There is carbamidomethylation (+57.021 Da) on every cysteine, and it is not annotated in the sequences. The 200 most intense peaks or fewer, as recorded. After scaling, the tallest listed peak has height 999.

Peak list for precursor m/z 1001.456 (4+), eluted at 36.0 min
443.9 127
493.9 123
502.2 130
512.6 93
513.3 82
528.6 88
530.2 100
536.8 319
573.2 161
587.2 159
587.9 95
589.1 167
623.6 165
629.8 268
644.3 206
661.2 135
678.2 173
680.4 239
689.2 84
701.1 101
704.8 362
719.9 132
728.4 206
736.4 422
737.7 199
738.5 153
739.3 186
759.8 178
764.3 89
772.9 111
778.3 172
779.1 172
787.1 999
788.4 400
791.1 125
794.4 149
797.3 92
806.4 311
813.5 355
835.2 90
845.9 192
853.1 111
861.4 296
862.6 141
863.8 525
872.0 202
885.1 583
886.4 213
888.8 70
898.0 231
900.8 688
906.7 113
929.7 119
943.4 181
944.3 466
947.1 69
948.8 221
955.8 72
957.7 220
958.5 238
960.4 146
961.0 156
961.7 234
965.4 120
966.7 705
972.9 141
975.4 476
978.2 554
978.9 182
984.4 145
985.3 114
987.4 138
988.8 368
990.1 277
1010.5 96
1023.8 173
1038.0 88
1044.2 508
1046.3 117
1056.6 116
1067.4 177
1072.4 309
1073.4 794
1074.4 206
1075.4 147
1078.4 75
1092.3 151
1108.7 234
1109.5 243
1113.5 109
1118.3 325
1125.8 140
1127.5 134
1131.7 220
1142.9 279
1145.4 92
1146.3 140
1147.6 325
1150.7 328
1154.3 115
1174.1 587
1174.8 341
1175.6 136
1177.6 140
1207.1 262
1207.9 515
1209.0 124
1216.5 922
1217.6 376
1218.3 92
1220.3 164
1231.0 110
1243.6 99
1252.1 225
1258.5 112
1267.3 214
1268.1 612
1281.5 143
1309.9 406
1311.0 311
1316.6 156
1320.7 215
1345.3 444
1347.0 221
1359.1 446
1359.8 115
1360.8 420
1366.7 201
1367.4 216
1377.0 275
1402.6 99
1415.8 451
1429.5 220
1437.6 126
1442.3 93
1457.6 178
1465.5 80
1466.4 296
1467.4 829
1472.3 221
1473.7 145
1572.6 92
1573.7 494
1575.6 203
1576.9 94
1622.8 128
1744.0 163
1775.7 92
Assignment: HCGNIFGVVEDSGVTPVCCGDPMEVLTPNTVDAAQEK
Estimated confidence: high
Mods: only the fixed ones
Chemical formula: C167H264N46O60S4
Calculated monoisotopic mass: 4001.7904 Da
Explained intensity: 22%
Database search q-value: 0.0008
Measured neutral mass: 4001.795 Da
Fragment assignments:
787.1	b15++
1216.5	y22++
1073.4	b20++
885.1	b17++
975.4	y9
1415.8	b26++
1359.1	b25++
736.4	b14++
1309.9	b24++
1118.3	y20++
536.8	y10++
1072.4	y10
1466.4	b27++
861.4	y8
984.4	b9
661.2	y6
985.3	b9 iso1
1113.5	b10
1572.6	b15
1038.0	y19++
955.8	b18-H2O++

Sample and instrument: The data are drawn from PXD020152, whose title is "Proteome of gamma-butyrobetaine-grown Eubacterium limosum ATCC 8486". The sample derives from Eubacterium limosum. Recorded for this sample: strain: ATCC 8486; genome: CP019962.1; material: cells; treatment: gamma-butyrobetaine as growth substrate; dose: 50 mM; medium: defined anaerobic low salt medium. Proteolysis was carried out with trypsin. Instrument = Orbitrap Fusion. Fragment masses are of low resolution, good to about 0.5 m/z.